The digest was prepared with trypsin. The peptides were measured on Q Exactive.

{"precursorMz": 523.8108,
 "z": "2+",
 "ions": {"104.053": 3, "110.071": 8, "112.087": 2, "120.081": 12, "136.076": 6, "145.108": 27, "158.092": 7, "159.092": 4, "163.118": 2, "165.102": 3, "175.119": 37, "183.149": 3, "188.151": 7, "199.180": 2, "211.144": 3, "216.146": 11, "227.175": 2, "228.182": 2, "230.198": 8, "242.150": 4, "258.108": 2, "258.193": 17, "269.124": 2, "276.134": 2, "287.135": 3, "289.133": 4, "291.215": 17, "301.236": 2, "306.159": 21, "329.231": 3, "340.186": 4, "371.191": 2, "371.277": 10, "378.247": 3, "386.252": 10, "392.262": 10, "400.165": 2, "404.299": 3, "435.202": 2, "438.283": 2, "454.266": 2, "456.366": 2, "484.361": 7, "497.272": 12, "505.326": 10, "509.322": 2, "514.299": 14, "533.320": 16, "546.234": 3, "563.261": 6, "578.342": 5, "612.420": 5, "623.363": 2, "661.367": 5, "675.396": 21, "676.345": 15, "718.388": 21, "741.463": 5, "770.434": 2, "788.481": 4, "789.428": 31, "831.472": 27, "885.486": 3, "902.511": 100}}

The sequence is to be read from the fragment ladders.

The 2+ precursor ion, m/z 523.8108, has neutral mass 1045.607 Da.

y ions in order from the C-terminus, measured from water plus a proton (19.018):
y1 175.119: +156.101 = R
y2 306.159: +131.040 = M
y3 435.202: +129.043 = E
y4 563.261: +128.059 = Q
y5 676.345: +113.084 = L/I
y6 789.428: +113.083 = L/I
MH+ minus the last y ion: 257.19 = L/I with the terminal +144.10

b fragments, read from the N-terminus, starting with one proton (1.007):
b1 258.193: +257.186 = L/I with the terminal +144.10
b2 371.277: +113.084 = L/I
b3 484.361: +113.084 = L/I
b4 612.420: +128.059 = Q
b5 741.463: +129.043 = E
The gap from the last b ion to the whole peptide (MH+, less water) is 287.14, which corresponds to perhaps M + R, or T + W (order unknown)

The assignment is [iTRAQ4plex]-LLLQEMR, and calculation gives its mass as 1045.608 Da. Telling L from I takes more than these masses.

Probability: 0.99
Annotation: 175.119 y1; 306.159 y2; 435.202 y3; 563.261 y4; 676.345 y5; 789.428 y6; 258.193 b1; 371.277 b2; 484.361 b3; 612.420 b4; 741.463 b5; 158.092 y1-NH3; 289.133 y2-NH3; 546.234 y4-NH3; 230.198 a1; 456.366 a3; 371.191 int. LQE; 104.053 imm. M; 112.087 imm. R-NH3; 145.108 cleaved tag